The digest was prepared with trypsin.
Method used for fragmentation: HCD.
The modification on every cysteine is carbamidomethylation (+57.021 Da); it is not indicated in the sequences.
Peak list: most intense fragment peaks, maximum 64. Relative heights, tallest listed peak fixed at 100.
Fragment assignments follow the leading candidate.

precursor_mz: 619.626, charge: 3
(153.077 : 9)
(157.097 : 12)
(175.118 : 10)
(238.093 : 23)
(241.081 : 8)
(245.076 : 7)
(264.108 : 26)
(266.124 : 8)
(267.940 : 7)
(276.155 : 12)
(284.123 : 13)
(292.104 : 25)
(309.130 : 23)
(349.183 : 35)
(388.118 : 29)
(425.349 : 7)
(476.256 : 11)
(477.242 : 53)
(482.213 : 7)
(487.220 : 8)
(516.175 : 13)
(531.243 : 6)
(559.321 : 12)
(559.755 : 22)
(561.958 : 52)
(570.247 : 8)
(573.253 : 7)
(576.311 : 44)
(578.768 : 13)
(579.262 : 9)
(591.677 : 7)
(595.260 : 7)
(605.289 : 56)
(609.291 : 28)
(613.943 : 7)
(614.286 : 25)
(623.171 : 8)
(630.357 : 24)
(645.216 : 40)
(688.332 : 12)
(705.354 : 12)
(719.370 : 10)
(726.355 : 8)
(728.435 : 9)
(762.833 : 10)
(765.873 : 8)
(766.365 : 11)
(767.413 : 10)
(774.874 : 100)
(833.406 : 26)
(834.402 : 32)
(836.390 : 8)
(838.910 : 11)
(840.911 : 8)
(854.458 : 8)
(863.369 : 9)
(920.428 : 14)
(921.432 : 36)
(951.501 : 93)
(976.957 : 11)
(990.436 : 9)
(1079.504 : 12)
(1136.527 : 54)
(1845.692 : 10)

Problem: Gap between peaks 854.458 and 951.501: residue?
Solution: Gap of 97.043 observed, consistent with residue mass 97.053 for proline (P).

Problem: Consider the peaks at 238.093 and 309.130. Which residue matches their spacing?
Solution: The step is 71.037; alanine (A) has residue mass 71.037 and matches it.

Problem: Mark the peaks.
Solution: 175.118 [y1 +R], 559.321 [y5], 630.357 [y6 +A], 767.413 [y7 +H], 854.458 [y8 +S], 951.501 [y9 +P], 476.256 [y9^2+], 726.355 [y14^2+], 774.874 [y15^2+ +P], 838.910 [y17^2+ +GA], 238.093 [b2 +(carb)-HG], 309.130 [b3 +A], 765.873 [y15-H2O^2+], 766.365 [y15-NH3^2+], 153.077 [a1], 613.943 [precursor-NH3^3+], 284.123 [int. PGE]

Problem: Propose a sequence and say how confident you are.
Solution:
1. (carb)-HGAPGEEGQPSHAALAER, secure

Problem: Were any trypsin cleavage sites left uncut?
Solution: None were missed.